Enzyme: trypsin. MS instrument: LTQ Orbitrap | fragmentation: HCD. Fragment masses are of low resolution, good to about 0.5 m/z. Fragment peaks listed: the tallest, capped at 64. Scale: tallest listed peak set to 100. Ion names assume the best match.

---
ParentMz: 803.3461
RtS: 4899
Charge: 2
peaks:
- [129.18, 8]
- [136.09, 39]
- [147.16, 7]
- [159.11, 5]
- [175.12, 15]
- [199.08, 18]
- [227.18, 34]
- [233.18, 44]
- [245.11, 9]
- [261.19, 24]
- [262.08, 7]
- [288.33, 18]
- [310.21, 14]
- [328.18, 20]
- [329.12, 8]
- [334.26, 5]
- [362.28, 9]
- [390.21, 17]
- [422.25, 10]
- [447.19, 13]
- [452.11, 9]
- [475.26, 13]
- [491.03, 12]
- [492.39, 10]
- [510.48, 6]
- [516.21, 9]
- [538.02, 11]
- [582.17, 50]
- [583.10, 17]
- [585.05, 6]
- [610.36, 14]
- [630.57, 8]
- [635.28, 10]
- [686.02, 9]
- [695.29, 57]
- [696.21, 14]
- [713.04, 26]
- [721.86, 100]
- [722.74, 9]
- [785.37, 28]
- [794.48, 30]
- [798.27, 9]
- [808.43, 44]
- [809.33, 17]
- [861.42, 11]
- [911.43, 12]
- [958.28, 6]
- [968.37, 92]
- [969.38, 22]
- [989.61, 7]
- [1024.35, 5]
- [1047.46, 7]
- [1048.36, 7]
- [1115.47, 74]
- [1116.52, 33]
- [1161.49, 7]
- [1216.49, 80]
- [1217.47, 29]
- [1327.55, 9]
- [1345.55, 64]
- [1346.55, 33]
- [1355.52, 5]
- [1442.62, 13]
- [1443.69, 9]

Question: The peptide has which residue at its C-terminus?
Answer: Residue: arginine (R).

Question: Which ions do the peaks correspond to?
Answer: y1 +R = 175.12, y3 +C(cam)S = 422.25, y4 +C(cam) = 582.17, y5 +I = 695.29, y6 +I = 808.43, y7 +C(cam) = 968.37, y8 +F = 1115.47, y9 +T = 1216.49, y10 +E = 1345.55, y11 +P = 1442.62, y11++ = 721.86, b2 +YP = 261.19, b3 +E = 390.21, b6 +TFC(cam) = 798.27, b7 +I = 911.43, b8 +I = 1024.35, y2-NH3 = 245.11, y10-H2O = 1327.55, y11-H2O++ = 713.04, a2 = 233.18, a3 = 362.28, a5 = 610.36, parent-H2O++ = 794.48, y4 13C = 583.10, y5 13C = 696.21, y6 13C = 809.33, y7 13C = 969.38, y8 13C = 1116.52, y9 13C = 1217.47, y10 13C = 1346.55, y11 13C = 1443.69

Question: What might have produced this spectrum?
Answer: YPETFC(cam)IIC(cam)C(cam)SR
Probability: 0.99
Also possible: nothing close

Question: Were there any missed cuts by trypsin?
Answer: It has none.